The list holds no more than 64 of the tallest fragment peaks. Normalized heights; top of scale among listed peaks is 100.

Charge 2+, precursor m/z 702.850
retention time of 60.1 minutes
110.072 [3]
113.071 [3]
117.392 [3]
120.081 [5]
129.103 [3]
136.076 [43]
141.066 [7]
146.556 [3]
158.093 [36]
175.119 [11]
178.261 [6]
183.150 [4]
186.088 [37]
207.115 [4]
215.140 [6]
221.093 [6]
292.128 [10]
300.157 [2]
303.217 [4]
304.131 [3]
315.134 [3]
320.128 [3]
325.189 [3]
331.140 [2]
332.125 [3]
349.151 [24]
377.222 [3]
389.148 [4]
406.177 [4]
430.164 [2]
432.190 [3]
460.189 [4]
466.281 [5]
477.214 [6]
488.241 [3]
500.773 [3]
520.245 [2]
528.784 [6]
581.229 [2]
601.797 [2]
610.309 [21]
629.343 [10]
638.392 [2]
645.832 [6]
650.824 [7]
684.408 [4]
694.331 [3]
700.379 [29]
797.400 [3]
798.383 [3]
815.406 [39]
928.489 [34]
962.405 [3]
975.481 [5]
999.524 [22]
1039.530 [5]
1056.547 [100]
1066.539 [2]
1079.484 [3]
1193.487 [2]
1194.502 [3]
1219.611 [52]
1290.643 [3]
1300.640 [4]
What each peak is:
y1	175.119
y2	303.217
y3	466.281
y4	629.343
y5	700.379
y6	815.406
y7	928.489
y8	999.524
y9	1056.547
y9^2	528.784
y10	1219.611
y10^2	610.309
y11	1290.643
y11^2	645.832
b2	186.088
b3	349.151
b4	406.177
b5	477.214
y6-H2O	797.400
y6-NH3	798.383
y9-NH3	1039.530
y10-NH3^2	601.797
b3-H2O	331.140
b3-NH3	332.125
b4-NH3	389.148
b5-NH3	460.189
a2	158.093
prec-NH3^2	694.331
int(YG)	221.093
int(AYG)	292.128
int(ALD)	300.157
imm Y	136.076
Peptide call: NAYGALDAYYKR
Probability correct: 99%
Modified residues: none
Chemical formula: C64H93N17O19
Explained intensity: 83%

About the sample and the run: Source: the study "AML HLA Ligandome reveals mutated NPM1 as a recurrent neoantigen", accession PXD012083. Sample from Homo sapiens. Conditions of this sample: clinical group: acute myeloid leukemia; extract: HLA-bound peptides (immunoprecipitation). No protease digestion was performed before the peptides were measured. Method used for fragmentation: HCD.